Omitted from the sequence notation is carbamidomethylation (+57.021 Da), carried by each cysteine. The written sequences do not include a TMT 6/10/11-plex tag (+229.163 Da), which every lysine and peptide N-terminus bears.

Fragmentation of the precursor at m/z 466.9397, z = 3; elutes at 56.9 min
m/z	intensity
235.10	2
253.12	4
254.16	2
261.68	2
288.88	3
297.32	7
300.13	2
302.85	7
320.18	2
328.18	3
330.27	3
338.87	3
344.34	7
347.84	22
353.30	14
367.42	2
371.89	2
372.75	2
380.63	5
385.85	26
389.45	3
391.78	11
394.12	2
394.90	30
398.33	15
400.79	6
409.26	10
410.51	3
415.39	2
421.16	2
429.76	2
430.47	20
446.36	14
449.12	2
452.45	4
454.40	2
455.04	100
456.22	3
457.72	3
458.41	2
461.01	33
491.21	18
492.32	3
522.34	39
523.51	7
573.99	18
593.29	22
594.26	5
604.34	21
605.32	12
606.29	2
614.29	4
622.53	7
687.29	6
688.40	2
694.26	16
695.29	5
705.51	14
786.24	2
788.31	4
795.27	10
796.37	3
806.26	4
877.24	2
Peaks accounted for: 253.12 y2, 297.32 y5++, 347.84 y6++, 394.90 b5-H2O++, 398.33 y7++, 409.26 y3, 430.47 b6-H2O++, 455.04 y8++, 461.01 parent-H2O+++, 491.21 b2, 492.32 b2 iso1, 522.34 y4, 523.51 y4 iso1, 573.99 b8++, 593.29 y5, 594.26 y5 iso1, 604.34 b3, 622.53 b9++, 694.26 y6, 695.29 y6 iso1, 705.51 b4, 795.27 y7, 796.37 y7 iso1
Top hit: NFLTTAIRPH
Estimated probability: 99%
Other contenders: none close
Backbone bonds with an ion: 8 of 9
Protein match: Sterol-4-alpha-carboxylate 3-dehydrogenase, decarboxylating (NSDHL, Q15738)
Residues: 192-201
Protein's organism: Homo sapiens
Observed mass: 1397.797 Da
Peptide ends: one end was not made by the enzyme
Residues the ladder does not order: N1-F2

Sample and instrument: Taxon: Homo sapiens. Recorded for this sample: run type: fraction series; material: hiPSC-derived pancreatic endocrine cells and adult pancreatic islets (mixed in TMT pool); extract: basic pH reversed-phase peptide fraction. Digest: trypsin. Spectra were recorded on Orbitrap Fusion using CID fragmentation. Fragment masses are of low resolution, good to about 0.5 m/z.